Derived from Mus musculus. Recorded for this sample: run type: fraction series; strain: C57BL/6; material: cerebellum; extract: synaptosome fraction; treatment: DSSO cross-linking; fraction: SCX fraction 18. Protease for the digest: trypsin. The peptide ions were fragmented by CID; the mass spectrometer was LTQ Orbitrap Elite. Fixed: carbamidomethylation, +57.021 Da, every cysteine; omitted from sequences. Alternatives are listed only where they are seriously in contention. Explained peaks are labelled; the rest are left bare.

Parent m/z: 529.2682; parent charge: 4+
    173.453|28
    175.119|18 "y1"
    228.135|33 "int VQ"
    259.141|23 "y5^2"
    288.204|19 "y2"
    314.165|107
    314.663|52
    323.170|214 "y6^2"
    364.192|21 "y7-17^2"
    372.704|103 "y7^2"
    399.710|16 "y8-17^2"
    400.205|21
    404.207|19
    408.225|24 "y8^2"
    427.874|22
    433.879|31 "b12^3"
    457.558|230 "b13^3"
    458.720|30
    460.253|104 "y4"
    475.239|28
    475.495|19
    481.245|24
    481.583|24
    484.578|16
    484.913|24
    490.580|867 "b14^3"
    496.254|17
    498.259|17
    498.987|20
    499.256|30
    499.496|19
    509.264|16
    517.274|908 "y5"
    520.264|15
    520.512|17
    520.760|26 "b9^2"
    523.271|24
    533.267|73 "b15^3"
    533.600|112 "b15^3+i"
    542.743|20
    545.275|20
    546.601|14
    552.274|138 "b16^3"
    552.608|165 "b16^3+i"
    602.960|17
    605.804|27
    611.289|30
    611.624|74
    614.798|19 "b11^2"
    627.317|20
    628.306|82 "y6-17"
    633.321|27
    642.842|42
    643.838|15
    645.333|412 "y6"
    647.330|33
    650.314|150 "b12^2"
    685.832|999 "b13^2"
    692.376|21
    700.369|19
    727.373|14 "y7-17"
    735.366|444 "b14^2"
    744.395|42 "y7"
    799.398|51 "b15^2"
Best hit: KDLPREGDESTAAVQGN[Deamidated]GLR (good)
Chemical formula: C86H144N28O34
Calculated mass: 2113.0400 Da
Error: +1.8 ppm
From protein: Na(+)/dicarboxylate cotransporter 3 (Slc13a3, Q91Y63)
Protein positions: 170-189
Protein's organism: Mus musculus
Order not shown by the fragments: K1-E9, S10-T11, N17-G18